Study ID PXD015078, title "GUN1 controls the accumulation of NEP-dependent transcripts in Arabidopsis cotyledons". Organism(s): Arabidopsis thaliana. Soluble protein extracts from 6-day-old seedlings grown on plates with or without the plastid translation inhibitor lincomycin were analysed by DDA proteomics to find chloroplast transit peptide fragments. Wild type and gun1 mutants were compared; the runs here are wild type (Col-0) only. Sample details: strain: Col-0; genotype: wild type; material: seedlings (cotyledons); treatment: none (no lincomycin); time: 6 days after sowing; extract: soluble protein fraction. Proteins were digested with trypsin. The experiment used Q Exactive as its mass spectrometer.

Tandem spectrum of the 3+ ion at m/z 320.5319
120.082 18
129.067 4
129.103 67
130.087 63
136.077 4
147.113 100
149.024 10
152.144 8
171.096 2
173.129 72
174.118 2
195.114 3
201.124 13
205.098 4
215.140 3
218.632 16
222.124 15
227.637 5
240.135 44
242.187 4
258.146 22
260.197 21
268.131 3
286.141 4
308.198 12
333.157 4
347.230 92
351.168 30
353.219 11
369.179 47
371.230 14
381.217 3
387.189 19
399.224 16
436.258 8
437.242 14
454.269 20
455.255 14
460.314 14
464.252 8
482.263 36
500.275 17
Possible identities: {"EKELISLK": "confident, 99%"}
Mods: none; Molecular formula: C43H78N10O14; Calculated monoisotopic mass: 958.5699 Da; Precursor error: +4.1 ppm; Explained intensity: 74%; Cleavages seen: 6 of 7; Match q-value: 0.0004; Protein: Large ribosomal subunit protein uL30y (RPL7B, P60040); Observed mass: 958.574 Da; Order not shown by the fragments: E1-K2
Fragment assignments:
120.082 18 ?
129.067 4 ?
129.103 67 y1-H2O+
130.087 63 y1-NH3+
136.077 4 ?
147.113 100 y1+
149.024 10 ?
152.144 8 ?
171.096 2 ?
173.129 72 int. IS-CO
174.118 2 y3++
195.114 3 ?
201.124 13 int. IS
205.098 4 ?
215.140 3 ?
218.632 16 ?
222.124 15 ?
227.637 5 ?
240.135 44 b2-H2O+
242.187 4 y2-H2O+
258.146 22 b2+
260.197 21 y2+
268.131 3 ?
286.141 4 ?
308.198 12 ?
333.157 4 ?
347.230 92 y3+
351.168 30 ?
353.219 11 int. KEL-H2O
369.179 47 b3-H2O+
371.230 14 int. KEL
381.217 3 ?
387.189 19 b3+
399.224 16 ?
436.258 8 ?
437.242 14 ?
454.269 20 ?
455.255 14 ?
460.314 14 y4+
464.252 8 ?
482.263 36 b4-H2O+
500.275 17 b4+